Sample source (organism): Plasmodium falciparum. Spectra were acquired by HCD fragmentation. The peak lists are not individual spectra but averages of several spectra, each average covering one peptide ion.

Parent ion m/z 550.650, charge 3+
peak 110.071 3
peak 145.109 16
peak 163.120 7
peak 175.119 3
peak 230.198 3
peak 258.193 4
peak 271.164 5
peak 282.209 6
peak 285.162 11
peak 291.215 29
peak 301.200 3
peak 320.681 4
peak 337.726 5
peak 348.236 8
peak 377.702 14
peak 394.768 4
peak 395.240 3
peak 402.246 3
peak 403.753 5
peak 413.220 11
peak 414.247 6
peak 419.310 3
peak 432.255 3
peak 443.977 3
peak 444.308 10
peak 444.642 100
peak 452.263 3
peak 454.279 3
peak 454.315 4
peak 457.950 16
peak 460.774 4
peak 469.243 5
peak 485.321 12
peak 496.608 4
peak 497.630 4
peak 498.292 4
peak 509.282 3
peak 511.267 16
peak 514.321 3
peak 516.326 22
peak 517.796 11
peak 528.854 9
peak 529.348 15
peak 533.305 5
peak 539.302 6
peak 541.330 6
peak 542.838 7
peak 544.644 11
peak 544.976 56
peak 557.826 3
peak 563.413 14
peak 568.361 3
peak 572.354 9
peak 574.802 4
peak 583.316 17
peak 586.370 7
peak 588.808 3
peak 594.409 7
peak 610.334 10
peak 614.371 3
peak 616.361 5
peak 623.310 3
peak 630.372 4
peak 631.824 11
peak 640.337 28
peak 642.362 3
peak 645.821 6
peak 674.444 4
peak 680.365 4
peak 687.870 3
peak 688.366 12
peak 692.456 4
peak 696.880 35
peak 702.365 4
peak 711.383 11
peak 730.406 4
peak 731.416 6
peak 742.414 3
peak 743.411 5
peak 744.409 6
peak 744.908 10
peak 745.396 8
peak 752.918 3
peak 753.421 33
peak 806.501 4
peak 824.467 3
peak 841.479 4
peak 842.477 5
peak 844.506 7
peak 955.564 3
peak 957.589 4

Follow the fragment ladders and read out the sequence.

Precursor m/z 550.650, charge 3+, neutral mass 1648.928 Da.

y series, read from the C-terminus, starting from water plus a proton (19.018):
y1 291.215: +272.197 = K(+144.10)
y2 563.413: +272.198 = K(+144.10)
y3 692.456: +129.043 = E
y4 806.501: +114.045 = N
From the last y ion to the intact peptide (MH+): 843.43 = an unread stretch

b ladder, starting at 1.007 for a proton, read from the N-terminus:
b1 258.193: +257.186 = L/I with the terminal +144.10
b3 485.321: +227.128 = possibly A + R, or L/I + N, or Q + V (order not shown)
b4 616.361: +131.040 = M
b5 730.406: +114.045 = N

Joining the ladders at b 730.406 and y 806.501: 114.04 = N

Reading, N- to C-terminus: [iTRAQ4plex]-L{227.128}MNNNEK[iTRAQ4plex]K[iTRAQ4plex] (unresolved stretches are given as masses). Mass does not tell L from I, so L stands for either.

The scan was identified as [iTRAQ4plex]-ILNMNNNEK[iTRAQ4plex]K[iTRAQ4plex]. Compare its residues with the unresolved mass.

LN accounts for the 227.128 gap (calc. 227.127).
Peptide mass: 1648.930 Da (calculated).

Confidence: 0.99
Peak assignments: 544.976 (precursor-NH3³⁺); 696.880 (y9²⁺); 291.215 (y1); 640.337 (y8²⁺); 583.316 (y7²⁺); 145.109 (tag ion); 563.413 (y2); 688.366 (y9-NH3²⁺); 485.321 (b3); 517.796 (y6²⁺); 544.644 (precursor-H2O³⁺); 631.824 (y8-NH3²⁺); 282.209 (y2²⁺); 403.753 (y4²⁺); 337.726 (y3-H2O²⁺); 616.361 (b4); 574.802 (y7-NH3²⁺); 730.406 (b5); 258.193 (b1); 692.456 (y3); 460.774 (y5²⁺); 674.444 (y3-H2O); 806.501 (y4); 680.365 (b9²⁺); 509.282 (y6-NH3²⁺); 452.263 (y5-NH3²⁺); 687.870 (y9-H2O²⁺); 395.240 (y4-NH3²⁺); 230.198 (a1)